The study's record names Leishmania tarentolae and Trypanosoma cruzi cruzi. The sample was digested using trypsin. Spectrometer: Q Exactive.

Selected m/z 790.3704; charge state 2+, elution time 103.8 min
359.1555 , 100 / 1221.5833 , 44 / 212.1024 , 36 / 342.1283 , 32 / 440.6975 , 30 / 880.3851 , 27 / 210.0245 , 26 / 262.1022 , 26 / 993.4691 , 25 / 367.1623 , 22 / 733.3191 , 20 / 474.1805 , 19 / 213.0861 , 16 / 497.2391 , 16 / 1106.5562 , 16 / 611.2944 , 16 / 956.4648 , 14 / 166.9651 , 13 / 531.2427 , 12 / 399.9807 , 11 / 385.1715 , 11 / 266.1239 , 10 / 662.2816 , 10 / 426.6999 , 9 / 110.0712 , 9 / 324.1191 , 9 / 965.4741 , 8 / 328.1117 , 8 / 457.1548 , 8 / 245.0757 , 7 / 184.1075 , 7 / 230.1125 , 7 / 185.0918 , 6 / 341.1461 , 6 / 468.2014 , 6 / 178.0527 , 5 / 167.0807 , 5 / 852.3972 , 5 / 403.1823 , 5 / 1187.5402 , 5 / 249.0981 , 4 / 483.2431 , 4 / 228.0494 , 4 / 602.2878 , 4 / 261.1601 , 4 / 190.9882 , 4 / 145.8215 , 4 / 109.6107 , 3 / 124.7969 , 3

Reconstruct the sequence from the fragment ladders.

For precursor m/z 790.3704 and charge 2+: neutral mass 1578.726 Da.

y series | from C-terminus | start H2O + H+ (19.018):
y2 262.1022: +243.0844 = a gap consistent with D + Q, or E + N, or G + W
y3 359.1555: +97.0533 = P
y4 474.1805: +115.0250 = D
The gap from the last y ion to the whole peptide (MH+) is 1105.55, which corresponds to residues not identified by this step

Start at 1.007 (a proton) and follow the b series from the N-terminus:
b2 266.1239: +265.1166 = a gap consistent with H + Q
b3 403.1823: +137.0584 = H
b4 531.2427: +128.0604 = Q
b5 662.2816: +131.0389 = M
b6 733.3191: +71.0375 = A
b7 880.3851: +147.0660 = F
b8 993.4691: +113.0840 = L/I
b9 1106.5562: +113.0871 = L/I
b10 1221.5833: +115.0271 = D
Interval from the last b ion to the full peptide (MH+ less H2O): 340.14 = residues not identified by this step

These singly charged ions give only part of the sequence: <265.1166>HQMAFLLDP<243.0844>. L stands for leucine or isoleucine, which have the same mass.

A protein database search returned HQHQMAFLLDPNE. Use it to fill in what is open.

The gap of 265.1166 is HQ, calculated 265.117.
The gap of 243.0844 is NE, calculated 243.086.
Peptide mass: 1578.725 Da (calculated).

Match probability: 99%
Fragment matches: y3 = 359.1555 | b10 = 1221.5833 | internal PN = 212.1024 | y3-17 = 342.1283 | b7^2+ = 440.6975 | b7 = 880.3851 | y2 = 262.1022 | b8 = 993.4691 | b6^2+ = 367.1623 | b6 = 733.3191 | y4 = 474.1805 | internal DP = 213.0861 | b8^2+ = 497.2391 | b9 = 1106.5562 | b10^2+ = 611.2944 | b4 = 531.2427 | b3-18 = 385.1715 | b2 = 266.1239 | b5 = 662.2816 | imm. H = 110.0712 | a8 = 965.4741 | y4-17 = 457.1548 | y2-17 = 245.0757 | internal PN-28 = 184.1075 | internal DP-28 = 185.0918 | y3-18 = 341.1461 | internal HQMA = 468.2014 | a7 = 852.3972 | b3 = 403.1823 | b2-17 = 249.0981 | b10-18^2+ = 602.2878 | internal FL = 261.1601